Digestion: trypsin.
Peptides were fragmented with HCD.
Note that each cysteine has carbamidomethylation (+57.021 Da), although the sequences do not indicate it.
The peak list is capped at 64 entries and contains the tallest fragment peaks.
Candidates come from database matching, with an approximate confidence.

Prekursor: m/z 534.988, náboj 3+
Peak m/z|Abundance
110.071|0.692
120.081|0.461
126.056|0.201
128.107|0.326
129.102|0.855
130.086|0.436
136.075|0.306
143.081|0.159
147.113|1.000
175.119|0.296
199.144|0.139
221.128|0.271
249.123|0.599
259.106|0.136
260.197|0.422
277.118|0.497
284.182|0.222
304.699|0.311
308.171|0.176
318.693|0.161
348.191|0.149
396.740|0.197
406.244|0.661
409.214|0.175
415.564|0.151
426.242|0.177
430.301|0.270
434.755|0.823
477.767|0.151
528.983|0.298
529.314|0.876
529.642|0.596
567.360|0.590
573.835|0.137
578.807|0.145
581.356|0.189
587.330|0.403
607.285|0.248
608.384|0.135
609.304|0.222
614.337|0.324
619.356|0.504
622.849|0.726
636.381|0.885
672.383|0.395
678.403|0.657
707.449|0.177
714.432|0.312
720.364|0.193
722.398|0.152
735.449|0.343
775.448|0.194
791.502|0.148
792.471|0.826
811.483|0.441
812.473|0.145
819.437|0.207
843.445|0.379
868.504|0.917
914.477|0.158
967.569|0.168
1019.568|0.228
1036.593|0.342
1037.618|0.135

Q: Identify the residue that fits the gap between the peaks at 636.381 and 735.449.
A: Here the gap is 99.068, a match for valine (V) with its residue mass of 99.068.

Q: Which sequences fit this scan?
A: (ac)-QVRPIVGPFHAVLK (0.99)

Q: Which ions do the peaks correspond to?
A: 147.113 -> y1, 260.197 -> y2, 430.301 -> y4, 567.360 -> y5, 284.182 -> y5^2, 714.432 -> y6, 811.483 -> y7, 406.244 -> y7^2, 868.504 -> y8, 434.755 -> y8^2, 967.569 -> y9, 426.242 -> b3, 636.381 -> b5, 318.693 -> b5^2, 735.449 -> b6, 792.471 -> b7, 396.740 -> b7^2, 1036.593 -> b9, 587.330 -> b10^2, 622.849 -> b11^2, 672.383 -> b12^2, 129.102 -> y1-H2O, 130.086 -> y1-NH3, 409.214 -> b3-NH3, 619.356 -> b5-NH3, 775.448 -> b7-NH3, 1019.568 -> b9-NH3, 614.337 -> b11-NH3^2, 143.081 -> a1, 608.384 -> a5, 528.983 -> prec-H2O^3, 529.314 -> prec-NH3^3, 308.171 -> internal-HAV, 110.071 -> imm(H), 120.081 -> imm(F)

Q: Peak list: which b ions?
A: b3, b5, b6, b7, b9, b10, b11 and b12.